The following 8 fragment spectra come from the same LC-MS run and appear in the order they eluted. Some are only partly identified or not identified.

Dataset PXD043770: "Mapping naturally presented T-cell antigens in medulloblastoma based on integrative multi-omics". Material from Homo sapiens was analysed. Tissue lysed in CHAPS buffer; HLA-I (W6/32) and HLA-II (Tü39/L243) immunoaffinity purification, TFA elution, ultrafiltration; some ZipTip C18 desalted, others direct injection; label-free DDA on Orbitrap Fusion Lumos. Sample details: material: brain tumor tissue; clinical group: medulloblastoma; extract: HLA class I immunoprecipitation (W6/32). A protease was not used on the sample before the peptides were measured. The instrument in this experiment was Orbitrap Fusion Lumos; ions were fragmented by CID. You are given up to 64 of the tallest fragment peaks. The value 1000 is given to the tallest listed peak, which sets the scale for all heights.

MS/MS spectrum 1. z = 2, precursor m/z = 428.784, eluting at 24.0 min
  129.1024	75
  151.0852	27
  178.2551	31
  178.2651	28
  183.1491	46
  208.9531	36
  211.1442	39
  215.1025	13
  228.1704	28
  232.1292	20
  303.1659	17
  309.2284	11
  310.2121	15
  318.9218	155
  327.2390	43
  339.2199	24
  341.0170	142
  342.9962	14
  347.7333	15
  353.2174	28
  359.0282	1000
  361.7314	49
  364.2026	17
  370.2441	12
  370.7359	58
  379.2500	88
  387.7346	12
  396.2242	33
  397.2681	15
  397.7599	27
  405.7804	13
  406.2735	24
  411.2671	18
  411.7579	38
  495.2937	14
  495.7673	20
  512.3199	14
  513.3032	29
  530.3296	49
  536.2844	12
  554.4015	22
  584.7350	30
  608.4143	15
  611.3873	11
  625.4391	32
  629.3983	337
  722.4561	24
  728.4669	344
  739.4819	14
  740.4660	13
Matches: {"KVVKVANV": 0.99}
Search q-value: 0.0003
Measured neutral mass: 855.553 Da
Matched peaks: 232.1292 y2; 303.1659 y3; 530.3296 y5; 629.3983 y6; 728.4669 y7; 228.1704 b2; 327.2390 b3; 554.4015 b5; 625.4391 b6; 739.4819 b7; 370.2441 b7^2+; 215.1025 y2-NH3; 513.3032 y5-NH3; 211.1442 b2-NH3; 309.2284 b3-H2O; 310.2121 b3-NH3; 608.4143 b6-NH3; 722.4561 b7-NH3; 361.7314 b7-NH3^2+

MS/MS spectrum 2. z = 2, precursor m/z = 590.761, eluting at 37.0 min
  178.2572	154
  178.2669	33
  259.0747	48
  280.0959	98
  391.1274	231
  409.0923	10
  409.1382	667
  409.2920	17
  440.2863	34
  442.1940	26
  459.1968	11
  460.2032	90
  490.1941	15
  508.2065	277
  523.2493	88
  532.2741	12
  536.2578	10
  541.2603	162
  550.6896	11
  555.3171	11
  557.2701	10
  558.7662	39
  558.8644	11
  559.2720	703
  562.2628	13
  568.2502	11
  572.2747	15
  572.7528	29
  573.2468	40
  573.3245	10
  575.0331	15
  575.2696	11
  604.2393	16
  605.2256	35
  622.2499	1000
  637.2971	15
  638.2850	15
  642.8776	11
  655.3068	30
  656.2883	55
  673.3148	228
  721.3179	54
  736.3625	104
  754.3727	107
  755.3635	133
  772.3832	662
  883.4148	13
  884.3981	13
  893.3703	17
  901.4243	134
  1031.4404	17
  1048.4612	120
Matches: {"VSTGDVNVEM[Oxidation]N": 0.99}
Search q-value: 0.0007
Measured neutral mass: 1179.507 Da
Matched peaks: 280.0959 y2; 409.1382 y3; 508.2065 y4; 622.2499 y5; 721.3179 y6; 893.3703 y8; 460.2032 b5; 559.2720 b6; 673.3148 b7; 772.3832 b8; 901.4243 b9; 1048.4612 b10; 391.1274 y3-H2O; 490.1941 y4-H2O; 604.2393 y5-H2O; 605.2256 y5-NH3; 442.1940 b5-H2O; 541.2603 b6-H2O; 655.3068 b7-H2O; 656.2883 b7-NH3; 754.3727 b8-H2O; 755.3635 b8-NH3; 883.4148 b9-H2O; 884.3981 b9-NH3; 1031.4404 b10-NH3

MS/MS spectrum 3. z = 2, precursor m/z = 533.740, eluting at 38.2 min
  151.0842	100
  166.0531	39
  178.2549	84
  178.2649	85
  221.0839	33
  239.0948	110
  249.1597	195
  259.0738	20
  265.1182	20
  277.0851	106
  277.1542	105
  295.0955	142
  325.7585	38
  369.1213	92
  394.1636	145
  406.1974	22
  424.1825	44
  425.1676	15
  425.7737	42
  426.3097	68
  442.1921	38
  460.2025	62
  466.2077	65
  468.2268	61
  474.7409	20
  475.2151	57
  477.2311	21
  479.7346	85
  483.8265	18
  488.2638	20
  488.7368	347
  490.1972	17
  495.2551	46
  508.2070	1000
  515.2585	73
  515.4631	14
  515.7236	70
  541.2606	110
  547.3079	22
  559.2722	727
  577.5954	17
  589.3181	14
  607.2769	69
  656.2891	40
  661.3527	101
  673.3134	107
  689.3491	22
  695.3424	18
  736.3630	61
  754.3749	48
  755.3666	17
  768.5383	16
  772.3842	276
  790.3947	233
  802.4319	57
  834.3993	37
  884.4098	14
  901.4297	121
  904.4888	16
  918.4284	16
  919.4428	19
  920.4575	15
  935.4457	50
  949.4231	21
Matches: {"VSTGDVNVEM[Oxidation]": 0.99}
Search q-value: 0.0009
Measured neutral mass: 1065.465 Da
Matched peaks: 166.0531 y1; 295.0955 y2; 394.1636 y3; 508.2070 y4; 607.2769 y5; 460.2025 b5; 559.2722 b6; 673.3134 b7; 772.3842 b8; 901.4297 b9; 277.0851 y2-H2O; 490.1972 y4-H2O; 442.1921 b5-H2O; 541.2606 b6-H2O; 656.2891 b7-NH3; 754.3749 b8-H2O
Probably mixed in: YLENGKETL/2 at m/z 533.77, with 277.1542 b2; 406.1974 b3; 547.3079 y5; 661.3527 y6; 790.3947 y7; 834.3993 b7; 935.4457 b8

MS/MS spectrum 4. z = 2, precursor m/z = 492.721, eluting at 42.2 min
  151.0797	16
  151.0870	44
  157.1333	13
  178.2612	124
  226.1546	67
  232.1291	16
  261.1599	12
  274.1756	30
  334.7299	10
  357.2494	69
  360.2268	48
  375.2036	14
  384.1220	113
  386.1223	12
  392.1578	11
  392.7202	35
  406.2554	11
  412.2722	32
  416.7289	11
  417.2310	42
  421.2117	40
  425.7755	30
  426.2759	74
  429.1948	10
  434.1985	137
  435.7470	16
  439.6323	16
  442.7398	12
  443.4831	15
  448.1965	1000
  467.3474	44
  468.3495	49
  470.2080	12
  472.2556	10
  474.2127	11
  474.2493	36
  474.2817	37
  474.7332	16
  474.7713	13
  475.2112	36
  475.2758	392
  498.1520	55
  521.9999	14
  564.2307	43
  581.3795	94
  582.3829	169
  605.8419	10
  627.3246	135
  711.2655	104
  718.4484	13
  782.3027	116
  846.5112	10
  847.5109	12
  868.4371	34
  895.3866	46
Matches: {"YEEAAM[Oxidation]AIA": 0.90}
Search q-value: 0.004
Measured neutral mass: 983.427 Da
Matched peaks: 274.1756 y3; 421.2117 y4; 564.2307 b5; 711.2655 b6; 782.3027 b7; 895.3866 b8

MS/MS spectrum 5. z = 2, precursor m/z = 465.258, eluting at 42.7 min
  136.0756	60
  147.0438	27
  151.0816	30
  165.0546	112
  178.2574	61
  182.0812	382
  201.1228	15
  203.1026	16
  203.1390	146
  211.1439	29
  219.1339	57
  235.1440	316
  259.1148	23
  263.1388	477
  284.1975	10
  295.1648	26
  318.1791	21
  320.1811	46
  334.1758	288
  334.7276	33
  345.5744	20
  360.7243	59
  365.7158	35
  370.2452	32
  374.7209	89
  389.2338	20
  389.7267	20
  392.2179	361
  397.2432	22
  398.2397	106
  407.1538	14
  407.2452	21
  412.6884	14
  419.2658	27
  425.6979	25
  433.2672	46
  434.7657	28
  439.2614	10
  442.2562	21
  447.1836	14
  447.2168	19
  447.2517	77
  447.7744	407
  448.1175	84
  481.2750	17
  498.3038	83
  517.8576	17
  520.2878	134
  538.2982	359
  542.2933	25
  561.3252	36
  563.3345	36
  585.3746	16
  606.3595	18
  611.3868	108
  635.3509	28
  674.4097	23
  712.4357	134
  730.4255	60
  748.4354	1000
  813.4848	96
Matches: {"VTHTVPIY": 0.80}
Measured neutral mass: 928.501 Da
Matched peaks: 182.0812 y1; 295.1648 y2; 392.2179 y3; 201.1228 b2; 538.2982 b5; 635.3509 b6; 318.1791 b6^2+; 748.4354 b7; 374.7209 b7^2+; 520.2878 b5-H2O; 730.4255 b7-H2O; 365.7158 b7-H2O^2+; 211.1439 int PI; 136.0756 Y immonium

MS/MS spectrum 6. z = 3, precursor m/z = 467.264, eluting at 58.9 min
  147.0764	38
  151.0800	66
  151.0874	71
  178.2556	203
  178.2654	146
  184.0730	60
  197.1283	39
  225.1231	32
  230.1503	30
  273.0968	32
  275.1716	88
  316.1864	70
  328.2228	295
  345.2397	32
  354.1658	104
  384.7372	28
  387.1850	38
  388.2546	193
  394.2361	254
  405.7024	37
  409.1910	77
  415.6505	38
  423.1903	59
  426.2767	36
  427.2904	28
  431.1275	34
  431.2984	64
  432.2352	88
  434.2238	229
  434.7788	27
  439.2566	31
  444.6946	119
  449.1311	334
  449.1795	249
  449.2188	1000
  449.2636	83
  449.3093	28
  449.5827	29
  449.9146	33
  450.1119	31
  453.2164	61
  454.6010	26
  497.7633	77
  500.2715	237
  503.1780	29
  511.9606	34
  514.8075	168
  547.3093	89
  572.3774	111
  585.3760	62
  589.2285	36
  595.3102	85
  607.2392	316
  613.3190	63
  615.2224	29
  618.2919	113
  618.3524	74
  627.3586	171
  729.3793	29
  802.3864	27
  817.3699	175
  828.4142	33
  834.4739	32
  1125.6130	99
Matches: {"EIELQSQLALKQ": 0.99}
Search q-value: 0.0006
Measured neutral mass: 1398.770 Da
Matched peaks: 147.0764 y1; 275.1716 y2; 388.2546 y3; 230.1503 y4^2+; 572.3774 y5; 394.2361 y7^2+; 514.8075 y9^2+; 613.3190 b5; 828.4142 b7; 1125.6130 b10; 627.3586 b11^2+; 449.2636 y8-H2O^2+; 225.1231 b2-H2O; 354.1658 b3-H2O; 595.3102 b5-H2O; 618.3524 b11-H2O^2+

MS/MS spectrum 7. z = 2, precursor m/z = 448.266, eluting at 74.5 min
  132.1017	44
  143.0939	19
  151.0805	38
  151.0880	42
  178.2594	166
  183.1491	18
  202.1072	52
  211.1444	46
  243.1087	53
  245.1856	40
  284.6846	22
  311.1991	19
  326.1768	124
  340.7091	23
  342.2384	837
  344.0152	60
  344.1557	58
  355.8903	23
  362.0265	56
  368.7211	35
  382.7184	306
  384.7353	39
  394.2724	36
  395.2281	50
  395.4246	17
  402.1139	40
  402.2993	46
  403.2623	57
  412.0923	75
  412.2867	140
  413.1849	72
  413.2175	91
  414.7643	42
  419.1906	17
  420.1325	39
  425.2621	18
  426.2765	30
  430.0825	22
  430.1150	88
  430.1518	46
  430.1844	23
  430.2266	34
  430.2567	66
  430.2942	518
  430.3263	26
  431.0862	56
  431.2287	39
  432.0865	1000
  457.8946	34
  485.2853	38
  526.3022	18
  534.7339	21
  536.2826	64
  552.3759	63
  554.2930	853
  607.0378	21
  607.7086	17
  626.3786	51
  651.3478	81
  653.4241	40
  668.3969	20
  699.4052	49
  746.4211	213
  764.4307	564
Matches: {"NQTPLPLI": 0.98}
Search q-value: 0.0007
Measured neutral mass: 894.517 Da
Matched peaks: 132.1017 y1; 245.1856 y2; 342.2384 y3; 552.3759 y5; 653.4241 y6; 243.1087 b2; 344.1557 b3; 554.2930 b5; 651.3478 b6; 764.4307 b7; 536.2826 b5-H2O; 746.4211 b7-H2O; 526.3022 a5; 183.1491 int PL-CO; 211.1444 int PL

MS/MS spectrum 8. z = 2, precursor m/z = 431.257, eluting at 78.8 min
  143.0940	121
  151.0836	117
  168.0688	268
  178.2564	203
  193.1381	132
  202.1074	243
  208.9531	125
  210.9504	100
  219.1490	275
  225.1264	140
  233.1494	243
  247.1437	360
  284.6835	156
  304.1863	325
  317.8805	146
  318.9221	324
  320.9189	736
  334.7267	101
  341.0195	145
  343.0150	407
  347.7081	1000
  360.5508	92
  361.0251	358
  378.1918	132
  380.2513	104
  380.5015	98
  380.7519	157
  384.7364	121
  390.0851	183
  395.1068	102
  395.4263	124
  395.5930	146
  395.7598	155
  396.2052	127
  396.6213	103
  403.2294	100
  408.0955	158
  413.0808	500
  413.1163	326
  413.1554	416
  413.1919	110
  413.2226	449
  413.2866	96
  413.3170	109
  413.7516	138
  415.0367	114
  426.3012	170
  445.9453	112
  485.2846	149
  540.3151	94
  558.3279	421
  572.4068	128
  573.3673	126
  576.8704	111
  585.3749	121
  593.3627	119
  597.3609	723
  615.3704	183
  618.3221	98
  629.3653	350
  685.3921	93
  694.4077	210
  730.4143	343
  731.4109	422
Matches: {"VFPTIATI": 0.95}
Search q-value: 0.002
Measured neutral mass: 860.499 Da
Matched peaks: 233.1494 y2; 304.1863 y3; 615.3704 y6; 247.1437 b2; 558.3279 b5; 629.3653 b6; 730.4143 b7; 597.3609 y6-H2O; 540.3151 b5-H2O; 219.1490 a2